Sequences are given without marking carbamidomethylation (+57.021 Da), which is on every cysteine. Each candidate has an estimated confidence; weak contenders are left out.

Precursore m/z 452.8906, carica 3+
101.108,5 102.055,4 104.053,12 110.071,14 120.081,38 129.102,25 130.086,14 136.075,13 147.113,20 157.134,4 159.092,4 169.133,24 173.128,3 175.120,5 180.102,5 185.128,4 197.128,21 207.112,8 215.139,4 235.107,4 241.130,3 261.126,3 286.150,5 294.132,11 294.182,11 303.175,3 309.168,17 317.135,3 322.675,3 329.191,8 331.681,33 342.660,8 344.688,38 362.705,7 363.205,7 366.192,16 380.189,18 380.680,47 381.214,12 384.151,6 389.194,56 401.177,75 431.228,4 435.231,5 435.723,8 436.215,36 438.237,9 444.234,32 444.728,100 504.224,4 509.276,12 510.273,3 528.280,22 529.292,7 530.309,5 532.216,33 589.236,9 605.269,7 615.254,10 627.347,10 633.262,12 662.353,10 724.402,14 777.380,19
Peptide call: REDMTPVFSFK
Posterior probability: 99%
Modifications: none
Chemical formula: C61H93N15O18S
Error: -3.2 ppm
Share of listed intensity explained: 36%
Bonds covered: 9 of 10
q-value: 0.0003
Protein: Threonine dehydratase (DASC09_047080, A0AAV5QR43)
Observed mass: 1355.650 Da
Residues whose order the peaks leave open: R1-E2
Fragment matches:
101.108,5 [Imm-K] 102.055,4 [Imm-E] 104.053,12 [Imm-M] 110.071,14 [?] 120.081,38 [Imm-F] 129.102,25 [y1-H2O] 130.086,14 [y1-NH3] 136.075,13 [?] 147.113,20 [y1] 157.134,4 [?] 159.092,4 [?] 169.133,24 [?] 173.128,3 [?] 175.120,5 [?] 180.102,5 [?] 185.128,4 [?] 197.128,21 [?] 207.112,8 [?] 215.139,4 [?] 235.107,4 [?] 241.130,3 [?] 261.126,3 [?] 286.150,5 [b2] 294.132,11 [?] 294.182,11 [y2] 303.175,3 [?] 309.168,17 [?] 317.135,3 [b5^2] 322.675,3 [?] 329.191,8 [?] 331.681,33 [?] 342.660,8 [?] 344.688,38 [?] 362.705,7 [y6^2] 363.205,7 [y3-H2O] 366.192,16 [?] 380.189,18 [?] 380.680,47 [?] 381.214,12 [y3] 384.151,6 [b3-NH3] 389.194,56 [?] 401.177,75 [b3] 431.228,4 [internal PVFS] 435.231,5 [?] 435.723,8 [?] 436.215,36 [?] 438.237,9 [?] 444.234,32 [?] 444.728,100 [?] 504.224,4 [a4] 509.276,12 [?] 510.273,3 [y4-H2O] 528.280,22 [y4] 529.292,7 [?] 530.309,5 [?] 532.216,33 [b4] 589.236,9 [?] 605.269,7 [a5] 615.254,10 [b5-H2O] 627.347,10 [y5] 633.262,12 [b5] 662.353,10 [?] 724.402,14 [y6] 777.380,19 [?]

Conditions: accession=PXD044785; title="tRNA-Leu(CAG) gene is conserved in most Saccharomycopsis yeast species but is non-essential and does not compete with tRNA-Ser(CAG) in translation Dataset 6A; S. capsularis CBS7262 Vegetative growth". organism=Saccharomycopsis capsularis. Sample details: strain: CBS7262; material: cells; time: vegetative growth, 3 days; medium: YPD agar. The protein sample was treated with trypsin for digestion. The spectra come from Q Exactive, and fragmentation was by HCD.